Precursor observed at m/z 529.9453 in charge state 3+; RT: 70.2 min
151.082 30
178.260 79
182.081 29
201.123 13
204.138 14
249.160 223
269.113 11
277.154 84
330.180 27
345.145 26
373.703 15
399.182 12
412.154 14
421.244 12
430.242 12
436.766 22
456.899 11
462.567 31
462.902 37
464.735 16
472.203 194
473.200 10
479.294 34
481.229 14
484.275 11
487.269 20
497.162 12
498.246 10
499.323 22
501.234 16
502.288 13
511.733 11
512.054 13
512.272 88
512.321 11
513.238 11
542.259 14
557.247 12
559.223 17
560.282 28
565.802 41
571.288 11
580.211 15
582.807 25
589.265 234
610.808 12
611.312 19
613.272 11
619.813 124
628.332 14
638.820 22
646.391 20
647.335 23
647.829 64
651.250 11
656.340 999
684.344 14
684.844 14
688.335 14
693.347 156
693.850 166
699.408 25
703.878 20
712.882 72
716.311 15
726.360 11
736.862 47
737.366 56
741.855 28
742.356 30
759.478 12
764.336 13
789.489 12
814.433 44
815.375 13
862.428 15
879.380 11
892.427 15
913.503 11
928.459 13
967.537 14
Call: YIFNHVDIKIYY
Assignment confidence: 99%
Theoretical neutral mass: 1586.8133 Da; Explained intensity: 45%; Bond coverage: 9 of 11
Annotation: 182.081: y1; 345.145: y2; 699.408: y5; 814.433: y6; 913.503: y7; 582.807: y9 2+; 656.340: y10 2+; 712.882: y11 2+; 277.154: b2; 565.802: b9 2+; 703.878: b11 2+; 647.335: y10-H2O 2+; 647.829: y10-NH3 2+; 249.160: a2; 498.246: int(FNHV)

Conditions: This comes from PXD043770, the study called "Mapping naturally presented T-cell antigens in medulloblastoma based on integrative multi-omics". The biological source of the sample is Homo sapiens. The sample: material: brain tumor tissue; clinical group: medulloblastoma; extract: HLA class I immunoprecipitation (W6/32). The peptides under study were measured in the absence of a protease digestion step. Precursors were fragmented using CID; instrument: Orbitrap Fusion Lumos.